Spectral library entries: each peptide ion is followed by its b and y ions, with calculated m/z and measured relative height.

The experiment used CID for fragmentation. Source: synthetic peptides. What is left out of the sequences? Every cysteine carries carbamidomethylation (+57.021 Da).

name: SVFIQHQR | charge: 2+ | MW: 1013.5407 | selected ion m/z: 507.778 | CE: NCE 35
# m/e	norm. int.	Annotation
175.119	86	y1
187.108	57	b2
303.178	200	y2
334.176	143	b3
341.193	86	y5++
414.727	1000	y6++
420.722	57	b7++
440.236	257	y3
447.260	86	b4
464.262	143	y7++
568.295	371	y4
575.319	57	b5
681.379	200	y5
712.378	143	b6
828.448	200	y6
840.436	86	b7

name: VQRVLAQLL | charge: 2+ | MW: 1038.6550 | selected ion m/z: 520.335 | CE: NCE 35
# m/e	norm. int.	Annotation
228.134	20	b2
245.186	120	y2
373.245	60	y3
384.235	80	b3
398.245	160	b7++
444.282	100	y4
454.787	1000	b8++
470.801	20	y8++
483.304	60	b4
557.366	20	y5
596.388	230	b5
656.434	30	y6
667.425	170	b6
795.484	350	b7
812.535	50	y7
908.568	50	b8

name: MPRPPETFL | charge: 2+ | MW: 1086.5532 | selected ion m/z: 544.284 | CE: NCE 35
# m/e	norm. int.	Annotation
229.101	10	b2
279.170	190	y2
354.679	10	b6++
380.218	30	y3
385.202	120	b3
405.202	80	b7++
478.764	1000	y8++
703.366	180	y6
708.350	170	b6
809.397	360	b7
859.467	50	y7
956.520	280	y8

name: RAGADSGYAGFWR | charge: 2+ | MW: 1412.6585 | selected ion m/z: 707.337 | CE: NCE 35
# m/e	norm. int.	Annotation
356.204	40	b4
361.198	20	y2
400.198	10	y6++
453.707	20	b10++
471.231	720	b5
472.225	150	y8++
508.267	10	y3
558.263	20	b6
565.288	40	y4
615.284	20	b7
620.281	40	b12++
636.325	50	y5
778.348	50	b8
799.389	20	y6
849.385	70	b9
856.410	50	y7
906.406	90	b10
943.442	1000	y8
1053.475	190	b11
1058.469	30	y9
1129.506	10	y10
1186.528	60	y11
1239.554	100	b12
1257.565	90	y12

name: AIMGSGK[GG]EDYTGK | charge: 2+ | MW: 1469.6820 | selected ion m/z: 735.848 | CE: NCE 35
# m/e	norm. int.	Annotation
305.182	50	y3
316.169	10	b3
460.222	20	b5
468.245	100	y4
506.241	10	y8++
549.757	30	y9++
578.267	200	y10++
583.272	70	y5
634.285	40	b11++
643.788	1000	y11++
700.330	90	y12++
712.315	130	y6
759.382	40	b7
888.424	40	b8
954.453	40	y7
1003.451	70	b9
1011.474	160	y8
1098.506	100	y9
1155.528	220	y10
1166.515	50	b10
1267.562	50	b11
1286.568	90	y11
1324.584	20	b12